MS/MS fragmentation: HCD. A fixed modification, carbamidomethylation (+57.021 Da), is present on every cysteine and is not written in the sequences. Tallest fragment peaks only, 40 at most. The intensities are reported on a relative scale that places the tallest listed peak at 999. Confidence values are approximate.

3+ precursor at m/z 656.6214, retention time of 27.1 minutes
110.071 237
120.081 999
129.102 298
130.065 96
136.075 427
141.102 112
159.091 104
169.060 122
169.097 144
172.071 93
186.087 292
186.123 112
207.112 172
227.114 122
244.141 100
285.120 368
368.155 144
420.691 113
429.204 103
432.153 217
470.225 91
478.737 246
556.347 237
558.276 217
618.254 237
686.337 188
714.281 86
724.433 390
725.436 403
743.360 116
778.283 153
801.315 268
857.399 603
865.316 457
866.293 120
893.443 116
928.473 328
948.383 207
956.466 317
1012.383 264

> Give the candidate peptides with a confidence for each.
SRWQQGNVFSCSVM[Oxidation]HE
Confidence in the match: very strong

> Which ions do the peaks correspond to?
120.081: imm F; 857.399: b7; 865.316: y7; 285.120: y2; 928.473: a8; 956.466: b8; 186.087: internal-QG; 801.315: y7-CH4SO; 1012.383: y8; 478.737: b8(2+); 618.254: y5; 110.071: imm H; 432.153: y3; 558.276: b4; 948.383: y8-CH4SO; 686.337: b5; 778.283: y6; 368.155: y3-CH4SO; 227.114: b2-NH3; 743.360: b6; 420.691: b7-NH3(2+); 159.091: imm W; 429.204: b7(2+); 244.141: b2; 172.071: internal-GN; 470.225: b8-NH3(2+); 714.281: y6-CH4SO

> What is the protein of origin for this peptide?
Immunoglobulin gamma-1 heavy chain (P0DOX5), residues 417 to 432 (shared; other genes: 2).